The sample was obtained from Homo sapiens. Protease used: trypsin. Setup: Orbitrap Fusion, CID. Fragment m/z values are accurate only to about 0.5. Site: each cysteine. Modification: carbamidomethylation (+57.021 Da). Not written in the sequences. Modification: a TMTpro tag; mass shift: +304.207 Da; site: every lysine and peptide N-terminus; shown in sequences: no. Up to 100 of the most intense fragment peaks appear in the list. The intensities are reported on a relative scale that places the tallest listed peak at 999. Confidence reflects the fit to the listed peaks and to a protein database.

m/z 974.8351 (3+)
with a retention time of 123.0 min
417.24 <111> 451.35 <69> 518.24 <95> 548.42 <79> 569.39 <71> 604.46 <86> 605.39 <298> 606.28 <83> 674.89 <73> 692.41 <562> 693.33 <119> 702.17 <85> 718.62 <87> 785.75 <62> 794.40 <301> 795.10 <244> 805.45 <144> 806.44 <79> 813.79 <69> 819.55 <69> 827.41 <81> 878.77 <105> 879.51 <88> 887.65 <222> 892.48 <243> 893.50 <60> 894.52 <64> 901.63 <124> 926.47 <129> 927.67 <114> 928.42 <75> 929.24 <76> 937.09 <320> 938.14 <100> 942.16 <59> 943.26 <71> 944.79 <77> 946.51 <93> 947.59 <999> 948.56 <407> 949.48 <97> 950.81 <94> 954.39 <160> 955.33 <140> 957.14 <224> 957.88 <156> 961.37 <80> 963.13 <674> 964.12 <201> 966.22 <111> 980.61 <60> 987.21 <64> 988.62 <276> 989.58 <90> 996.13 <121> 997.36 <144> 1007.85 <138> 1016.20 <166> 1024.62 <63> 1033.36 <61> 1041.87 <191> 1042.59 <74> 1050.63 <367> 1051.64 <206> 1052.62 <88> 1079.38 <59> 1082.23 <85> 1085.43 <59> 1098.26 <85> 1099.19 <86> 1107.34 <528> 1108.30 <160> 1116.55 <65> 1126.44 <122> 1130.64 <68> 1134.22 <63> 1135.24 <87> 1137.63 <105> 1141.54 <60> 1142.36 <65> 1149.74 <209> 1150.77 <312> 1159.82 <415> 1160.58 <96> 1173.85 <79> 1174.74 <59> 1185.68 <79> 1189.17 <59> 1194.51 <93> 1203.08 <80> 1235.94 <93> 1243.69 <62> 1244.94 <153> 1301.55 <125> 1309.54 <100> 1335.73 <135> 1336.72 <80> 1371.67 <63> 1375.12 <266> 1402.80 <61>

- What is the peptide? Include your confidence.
  SVLNTQPEQTNAGEVASSLSSTEIR
Match probability: 0.98
Competing matches: none

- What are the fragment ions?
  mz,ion
947.59,b6+
692.41,y6+
1107.34,b19-H2O++
1159.82,b20++
948.56,b6+ isotope
1050.63,y10+
937.09,b15++
1150.77,b20-H2O++
794.40,b12++
605.39,y5+
988.62,y19++
892.48,y8+
887.65,b14++
1149.74,y11+
1051.64,y10+ isotope
1016.20,b17++
805.45,y7+
1335.73,y13+
693.33,y6+ isotope
417.24,y3+
518.24,y4+
718.62,b4+
604.46,b3+
606.28,y5+ isotope
1336.72,y13+ isotope
1203.08,b21++
806.44,y7+ isotope
819.55,b5+
1402.80,b10+
893.50,y8+ isotope

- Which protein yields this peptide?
  Histone-lysine N-methyltransferase NSD3 (NSD3, Q9BZ95), residues 424 to 448.

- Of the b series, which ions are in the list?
  b3, b4, b5, b6, b10, b12, b14, b15, b17, b20 and b21.